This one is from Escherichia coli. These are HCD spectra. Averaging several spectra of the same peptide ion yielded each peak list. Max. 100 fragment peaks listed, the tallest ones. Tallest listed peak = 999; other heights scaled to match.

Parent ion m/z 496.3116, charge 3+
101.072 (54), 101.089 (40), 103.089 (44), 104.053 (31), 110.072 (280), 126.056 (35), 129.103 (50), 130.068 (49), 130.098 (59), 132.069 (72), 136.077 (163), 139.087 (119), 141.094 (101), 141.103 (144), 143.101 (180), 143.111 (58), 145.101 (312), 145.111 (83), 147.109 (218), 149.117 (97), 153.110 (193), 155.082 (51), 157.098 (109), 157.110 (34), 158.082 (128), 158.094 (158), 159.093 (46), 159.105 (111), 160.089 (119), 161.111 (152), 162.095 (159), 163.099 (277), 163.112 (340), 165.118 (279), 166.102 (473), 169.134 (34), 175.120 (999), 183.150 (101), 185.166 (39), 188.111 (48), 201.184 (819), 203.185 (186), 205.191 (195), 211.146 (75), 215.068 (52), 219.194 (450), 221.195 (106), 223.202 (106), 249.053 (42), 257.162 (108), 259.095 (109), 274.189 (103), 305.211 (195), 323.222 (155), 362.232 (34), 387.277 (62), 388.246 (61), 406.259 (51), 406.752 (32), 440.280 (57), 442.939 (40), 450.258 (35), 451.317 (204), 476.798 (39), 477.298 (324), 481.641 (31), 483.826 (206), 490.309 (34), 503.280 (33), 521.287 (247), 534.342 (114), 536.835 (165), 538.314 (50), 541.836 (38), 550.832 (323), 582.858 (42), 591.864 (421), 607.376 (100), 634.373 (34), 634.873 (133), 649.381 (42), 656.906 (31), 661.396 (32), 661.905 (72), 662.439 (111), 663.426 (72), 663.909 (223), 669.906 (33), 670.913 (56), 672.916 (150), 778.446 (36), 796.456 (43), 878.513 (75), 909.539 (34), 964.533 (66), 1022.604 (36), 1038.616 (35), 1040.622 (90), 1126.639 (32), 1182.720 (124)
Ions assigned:
  175.120 y1 +R
  274.189 y2 +V
  387.277 y3 +I
  534.342 y4 +F
  483.826 y5 2+ +K[iTRAQ8plex]
  406.259 b1 +[iTRAQ8plex]-T
  521.287 b2 +D
  477.298 b3 2+ +K[iTRAQ8plex]
  550.832 b4 2+ +F
  607.376 b5 2+ +I
  656.906 b6 2+ +V
  157.110 y1-H2O
  158.094 y1-NH3
  257.162 y2-NH3
  503.280 b2-H2O
  541.836 b4-H2O 2+
  490.309 parent-H2O 3+
  305.211 cleaved tag
Plausible peptides: {"[iTRAQ8plex]-TDK[iTRAQ8plex]FIVR": 0.99}
Mods: an iTRAQ 8-plex tag on the N-terminus and an iTRAQ 8-plex tag on K3 | Backbone bonds with an ion: 6 of 6 | Source protein: Large ribosomal subunit protein uL2 (rplB, P60422) | Residues whose order the peaks leave open: none